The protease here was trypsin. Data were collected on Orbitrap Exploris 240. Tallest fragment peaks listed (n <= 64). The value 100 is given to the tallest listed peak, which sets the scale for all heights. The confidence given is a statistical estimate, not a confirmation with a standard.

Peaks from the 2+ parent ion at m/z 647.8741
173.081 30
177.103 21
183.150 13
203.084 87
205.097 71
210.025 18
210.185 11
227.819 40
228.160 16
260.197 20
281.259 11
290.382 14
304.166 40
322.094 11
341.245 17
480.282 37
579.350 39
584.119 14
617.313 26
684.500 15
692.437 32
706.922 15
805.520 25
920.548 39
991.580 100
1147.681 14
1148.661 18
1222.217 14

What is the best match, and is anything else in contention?
FGVADIIVGYLK
Reliability: very high

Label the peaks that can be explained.
177.103 -> a2 | 205.097 -> b2 | 260.197 -> y2 | 304.166 -> b3 | 480.282 -> y4 | 579.350 -> y5 | 692.437 -> y6 | 805.520 -> y7 | 920.548 -> y8 | 991.580 -> y9 | 1147.681 -> y11

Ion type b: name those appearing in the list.
b2 and b3.

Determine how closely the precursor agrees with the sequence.
Theoretical m/z = 647.8739, thus error = +0.3 ppm.